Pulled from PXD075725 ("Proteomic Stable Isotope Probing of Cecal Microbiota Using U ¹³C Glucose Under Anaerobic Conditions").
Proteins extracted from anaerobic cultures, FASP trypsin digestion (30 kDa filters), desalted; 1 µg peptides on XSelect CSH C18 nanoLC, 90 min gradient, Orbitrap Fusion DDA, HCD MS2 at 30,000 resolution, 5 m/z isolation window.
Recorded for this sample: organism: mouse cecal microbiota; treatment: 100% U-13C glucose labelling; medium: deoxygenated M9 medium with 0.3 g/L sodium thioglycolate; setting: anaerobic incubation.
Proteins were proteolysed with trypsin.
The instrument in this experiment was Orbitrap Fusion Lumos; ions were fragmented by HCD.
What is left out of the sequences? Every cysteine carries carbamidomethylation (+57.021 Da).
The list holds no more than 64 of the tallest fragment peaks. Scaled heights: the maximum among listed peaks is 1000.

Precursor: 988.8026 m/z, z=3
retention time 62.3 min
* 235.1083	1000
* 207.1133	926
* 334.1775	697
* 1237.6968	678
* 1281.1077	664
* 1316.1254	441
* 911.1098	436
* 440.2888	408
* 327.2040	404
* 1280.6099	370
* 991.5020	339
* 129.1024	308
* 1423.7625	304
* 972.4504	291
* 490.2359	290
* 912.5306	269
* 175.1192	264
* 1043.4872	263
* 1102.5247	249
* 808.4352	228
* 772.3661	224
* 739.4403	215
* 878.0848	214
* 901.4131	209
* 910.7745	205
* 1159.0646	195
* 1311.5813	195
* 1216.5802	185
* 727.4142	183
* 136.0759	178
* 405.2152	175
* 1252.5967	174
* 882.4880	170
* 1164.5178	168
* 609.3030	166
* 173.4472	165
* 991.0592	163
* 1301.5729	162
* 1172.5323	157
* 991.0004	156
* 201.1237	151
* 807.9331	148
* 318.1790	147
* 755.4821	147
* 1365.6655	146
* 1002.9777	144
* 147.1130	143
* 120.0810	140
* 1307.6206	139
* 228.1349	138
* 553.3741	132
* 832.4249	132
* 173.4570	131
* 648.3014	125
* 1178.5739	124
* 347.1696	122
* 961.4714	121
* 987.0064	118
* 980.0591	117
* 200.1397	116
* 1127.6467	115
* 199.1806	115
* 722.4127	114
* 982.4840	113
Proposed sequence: SFVAGADIAEMKDKTVEEAAEYGAYGNK, probability 0.99
Formula: C129H198N32O46S
Calculated mass: 2963.3859 Da
Precursor error: +0.0 ppm
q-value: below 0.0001
Fragment assignments:
- 235.1083: b2
- 207.1133: a2
- 334.1775: b3
- 1281.1077: y24(2+) 13C
- 1316.1254: y25(2+)
- 911.1098: y26(3+) 13C
- 1280.6099: y24(2+)
- 129.1024: y1-18
- 972.4504: y9
- 1043.4872: y10
- 1102.5247: y20(2+)
- 772.3661: y7
- 901.4131: y8
- 910.7745: y26(3+)
- 1159.0646: y21(2+)
- 1216.5802: y22(2+)
- 136.0759: Y immonium
- 405.2152: b4
- 609.3030: y6
- 1301.5729: y12
- 1172.5323: y11
- 201.1237: int(TV)
- 318.1790: y3
- 1365.6655: y26(2+)
- 147.1130: y1
- 120.0810: F immonium
- 1307.6206: y25-17(2+)
- 228.1349: int(VAG)
- 832.4249: b9
- 648.3014: b7
- 1178.5739: b22(2+)
- 961.4714: b10
Probable co-eluting peptide: VINILGEPIDGKGPIIGDR, 2+, precursor 988.56. Ions: y1 175.1192, b3 327.2040, y3 347.1696, b4 440.2888, b5 553.3741, y7 727.4142, b7 739.4403, y9 912.5306, y12 1237.6968, y14 1423.7625